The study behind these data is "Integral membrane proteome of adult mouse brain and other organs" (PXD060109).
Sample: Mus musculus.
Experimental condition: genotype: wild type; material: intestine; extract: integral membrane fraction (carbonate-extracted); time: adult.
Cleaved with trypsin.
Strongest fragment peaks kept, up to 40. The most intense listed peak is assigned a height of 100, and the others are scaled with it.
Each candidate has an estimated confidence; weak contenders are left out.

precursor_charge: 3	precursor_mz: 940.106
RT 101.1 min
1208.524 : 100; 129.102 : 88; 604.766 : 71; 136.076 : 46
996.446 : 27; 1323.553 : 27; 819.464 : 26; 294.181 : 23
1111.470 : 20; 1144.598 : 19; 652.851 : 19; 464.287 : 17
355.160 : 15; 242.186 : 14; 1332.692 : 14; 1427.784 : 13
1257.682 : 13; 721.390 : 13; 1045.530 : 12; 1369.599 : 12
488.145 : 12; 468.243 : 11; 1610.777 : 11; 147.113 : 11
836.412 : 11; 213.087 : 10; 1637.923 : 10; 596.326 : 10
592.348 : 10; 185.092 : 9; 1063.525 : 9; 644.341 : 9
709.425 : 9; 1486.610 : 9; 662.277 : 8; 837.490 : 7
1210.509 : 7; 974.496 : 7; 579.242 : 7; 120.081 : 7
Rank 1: IKPEGAIQNND(-h2o)GLYDPDC(cam)DEQGLFK
Assignment confidence: favoured, 80%
Precursor neutral mass: 2817.296 Da
Assignments:
  120.081 imm. F
  129.102 y1-H2O
  136.076 imm. Y
  147.113 y1
  185.092 int DP-CO
  213.087 int DP
  242.186 b2
  294.181 y2
  355.160 int PEGA
  464.287 y4
  468.243 int PEGAI
  488.145 int DPDC(cam)
  592.348 y5
  604.766 y10++
  662.277 y11++
  709.425 b7
  721.390 y6
  819.464 b8-H2O
  836.412 y7
  837.490 b8
  996.446 y8
  1111.470 y9
  1208.524 y10
  1323.553 y11
  1332.692 b13
  1486.610 y12
  1610.777 b15